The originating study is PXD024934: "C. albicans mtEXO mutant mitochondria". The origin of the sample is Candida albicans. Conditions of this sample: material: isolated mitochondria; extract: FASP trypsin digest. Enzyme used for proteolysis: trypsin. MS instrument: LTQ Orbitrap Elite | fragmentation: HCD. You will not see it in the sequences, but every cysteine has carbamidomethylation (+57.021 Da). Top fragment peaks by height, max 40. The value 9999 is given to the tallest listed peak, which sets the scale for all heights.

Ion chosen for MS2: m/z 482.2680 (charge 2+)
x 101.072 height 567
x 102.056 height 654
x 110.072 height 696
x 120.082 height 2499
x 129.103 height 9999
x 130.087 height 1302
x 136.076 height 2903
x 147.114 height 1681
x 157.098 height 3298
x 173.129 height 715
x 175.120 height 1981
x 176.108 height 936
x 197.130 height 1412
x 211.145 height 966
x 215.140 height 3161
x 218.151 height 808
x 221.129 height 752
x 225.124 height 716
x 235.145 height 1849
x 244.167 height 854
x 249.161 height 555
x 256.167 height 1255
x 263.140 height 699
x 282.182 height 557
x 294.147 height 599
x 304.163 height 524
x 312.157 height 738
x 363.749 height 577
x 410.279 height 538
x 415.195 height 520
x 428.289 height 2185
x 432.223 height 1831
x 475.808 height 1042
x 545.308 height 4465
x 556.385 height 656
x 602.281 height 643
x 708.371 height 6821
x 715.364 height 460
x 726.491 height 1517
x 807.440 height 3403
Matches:
- GVVYLQER	near certain, 99%
Modifications: none; Molecular formula: C43H70N12O13; Mass error: +3.0 ppm; Intensity explained: 61%; Bond coverage: 6 of 7; From protein: Mitochondrial import inner membrane translocase subunit TIM44 (TIM44, Q5A7M2); Neutral mass: 962.521 Da
Fragment annotation: immonium Q = 101.072; immonium E = 102.056; a2 = 129.103; immonium Y = 136.076; b2 = 157.098; y1 = 175.120; VY-CO internal = 235.145; b3 = 256.167; VY internal = 263.140; y2 = 304.163; y3-NH3 = 415.195; y3 = 432.223; y4 = 545.308; y5 = 708.371; y6 = 807.440